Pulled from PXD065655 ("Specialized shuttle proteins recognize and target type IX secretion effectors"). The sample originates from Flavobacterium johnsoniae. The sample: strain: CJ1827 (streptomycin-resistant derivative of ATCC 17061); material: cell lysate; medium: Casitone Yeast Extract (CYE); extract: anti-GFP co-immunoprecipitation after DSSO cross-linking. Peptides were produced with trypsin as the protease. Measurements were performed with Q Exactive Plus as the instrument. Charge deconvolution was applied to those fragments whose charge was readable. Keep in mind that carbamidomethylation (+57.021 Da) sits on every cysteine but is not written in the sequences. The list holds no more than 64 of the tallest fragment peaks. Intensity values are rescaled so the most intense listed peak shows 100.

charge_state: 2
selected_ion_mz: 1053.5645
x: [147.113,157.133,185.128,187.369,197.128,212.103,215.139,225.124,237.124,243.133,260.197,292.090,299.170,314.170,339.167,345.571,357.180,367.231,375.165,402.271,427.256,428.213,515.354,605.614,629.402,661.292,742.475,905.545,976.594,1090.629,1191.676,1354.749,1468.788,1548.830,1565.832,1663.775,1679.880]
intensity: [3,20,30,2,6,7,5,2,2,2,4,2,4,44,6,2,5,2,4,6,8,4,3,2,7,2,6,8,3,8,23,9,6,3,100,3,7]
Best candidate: AIEINPNYTNAYLNLAALK
Certainty: almost certain, 99%
Other candidates: none in contention
Modifications: none
Share of listed intensity explained: 93%
Bonds covered: 16 of 18
Order taken from the database: A1-I2
Annotated peaks:
y14 1565.832
b3 314.170
b2 185.128
y11 1191.676
a2 157.133
y12 1354.749
y10 1090.629
y8 905.545
b4 427.256
y15 1679.880
y6 629.402
int(NP) 212.103
y4 402.271
y13 1468.788
y7 742.475
int(EIN-H2O) 339.167
int(IE-CO) 215.139
int(EIN) 357.180
int(PNY) 375.165
y2 260.197
int(NLA) 299.170
y1 147.113
y14-NH3 1548.830
y9 976.594
y5 515.354
int(IE-H2O) 225.124
int(IE) 243.133
int(PNYTNA) 661.292